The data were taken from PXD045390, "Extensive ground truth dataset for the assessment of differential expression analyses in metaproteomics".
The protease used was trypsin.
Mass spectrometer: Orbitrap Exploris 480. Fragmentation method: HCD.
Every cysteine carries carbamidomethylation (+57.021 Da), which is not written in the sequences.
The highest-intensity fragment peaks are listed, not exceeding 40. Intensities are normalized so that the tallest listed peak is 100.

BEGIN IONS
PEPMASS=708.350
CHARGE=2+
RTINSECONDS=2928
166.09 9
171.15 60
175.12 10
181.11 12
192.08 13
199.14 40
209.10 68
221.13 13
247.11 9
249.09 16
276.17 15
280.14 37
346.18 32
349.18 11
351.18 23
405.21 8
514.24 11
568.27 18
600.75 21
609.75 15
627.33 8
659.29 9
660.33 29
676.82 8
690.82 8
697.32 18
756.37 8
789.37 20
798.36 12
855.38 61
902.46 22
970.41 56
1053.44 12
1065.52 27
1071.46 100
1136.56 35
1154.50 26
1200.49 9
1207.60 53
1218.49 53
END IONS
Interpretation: AHAAYLEPVDSSR [confident]
Chemical formula: C61H94N18O21; Calculated mass: 1414.6841 Da; Explained intensity: 37%; Cleavages seen: 8 of 12; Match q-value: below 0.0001
Ions assigned:
* 175.12 = y1
* 181.11 = a2
* 209.10 = b2
* 280.14 = b3
* 349.18 = y3
* 351.18 = b4
* 514.24 = b5
* 627.33 = b6
* 660.33 = y6
* 756.37 = b7
* 789.37 = y7
* 902.46 = y8
* 1065.52 = y9
* 1136.56 = y10
* 1207.60 = y11
Probable co-eluting peptide: VVM[+15.9949]TDGTEYETR, charge 2, m/z 708.82; its peaks: b2 199.14, y2 276.17, b3 346.18, y3 405.21, y4 568.27, y5 697.32, y6 798.36, y7 855.38, y8 970.41, y9 1071.46, y10 1218.49